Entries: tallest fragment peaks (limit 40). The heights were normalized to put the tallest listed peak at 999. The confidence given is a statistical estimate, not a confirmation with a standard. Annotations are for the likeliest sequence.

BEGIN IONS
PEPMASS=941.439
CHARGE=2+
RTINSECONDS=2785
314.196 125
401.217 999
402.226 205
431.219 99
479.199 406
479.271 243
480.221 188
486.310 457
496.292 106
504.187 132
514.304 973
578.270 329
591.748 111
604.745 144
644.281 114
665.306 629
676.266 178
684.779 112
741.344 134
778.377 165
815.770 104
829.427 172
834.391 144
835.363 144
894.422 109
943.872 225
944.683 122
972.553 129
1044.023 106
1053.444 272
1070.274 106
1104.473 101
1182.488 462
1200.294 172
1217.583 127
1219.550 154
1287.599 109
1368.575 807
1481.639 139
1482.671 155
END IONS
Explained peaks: 479.199 -> y4, 578.270 -> y5, 665.306 -> y6, 778.377 -> y7, 1053.444 -> y9, 1182.488 -> y10, 591.748 -> y10^2, 1368.575 -> y11, 684.779 -> y11^2, 1481.639 -> y12, 741.344 -> y12^2, 401.217 -> b3, 514.304 -> b4, 829.427 -> b6, 1104.473 -> b8, 1217.583 -> b9, 676.266 -> y11-17^2, 496.292 -> b4-18, 486.310 -> a4
Peptide: TLWLWEC[Carbamidomethyl]DLSVSGC[Carbamidomethyl]R
Posterior probability: 99%
Could also be: -
Monoisotopic mass: 1880.8549 Da
Bonds covered: 8 of 14
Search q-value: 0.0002
Neutral mass: 1880.863 Da

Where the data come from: Organism of origin: Ovis aries. Digestion protease: trypsin. Mass spectrometer used: timsTOF Pro.